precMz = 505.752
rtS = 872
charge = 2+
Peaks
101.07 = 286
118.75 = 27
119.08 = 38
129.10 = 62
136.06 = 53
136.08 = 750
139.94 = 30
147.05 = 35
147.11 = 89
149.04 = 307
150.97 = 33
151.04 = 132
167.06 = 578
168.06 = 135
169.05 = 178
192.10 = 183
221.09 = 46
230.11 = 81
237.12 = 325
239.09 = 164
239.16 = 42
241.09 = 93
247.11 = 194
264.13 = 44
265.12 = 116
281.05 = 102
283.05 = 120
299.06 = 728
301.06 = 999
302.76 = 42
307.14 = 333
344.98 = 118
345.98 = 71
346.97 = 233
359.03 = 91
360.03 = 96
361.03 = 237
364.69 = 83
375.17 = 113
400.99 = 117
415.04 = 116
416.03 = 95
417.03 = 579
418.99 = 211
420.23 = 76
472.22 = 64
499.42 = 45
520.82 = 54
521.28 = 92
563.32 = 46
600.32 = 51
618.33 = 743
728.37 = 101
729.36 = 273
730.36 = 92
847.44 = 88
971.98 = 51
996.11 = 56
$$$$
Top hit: YTQPTIC[Carbamidomethyl]K (secure)
Modifications: carbamidomethylation on C7
Monoisotopic mass: 1009.4903 Da
Explained intensity: 37%
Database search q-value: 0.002
Ions assigned: 101.07 is immonium Q | 129.10 is y1-H2O | 136.08 is immonium Y | 147.11 is y1 | 237.12 is a2 | 247.11 is b2-H2O | 265.12 is b2 | 307.14 is y2 | 364.69 is y6-H2O^2 | 375.17 is b3-H2O | 420.23 is y3 | 472.22 is b4-H2O | 521.28 is y4 | 600.32 is y5-H2O | 618.33 is y5 | 728.37 is y6-H2O | 729.36 is y6-NH3 | 847.44 is y7

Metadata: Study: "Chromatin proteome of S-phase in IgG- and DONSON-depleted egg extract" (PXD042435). Sample origin: Xenopus laevis. Recorded for this sample: material: egg extract replicating chromatin; fraction: band 06. Proteolysis: trypsin. The mass spectrometer used for acquisition was Orbitrap Fusion Lumos.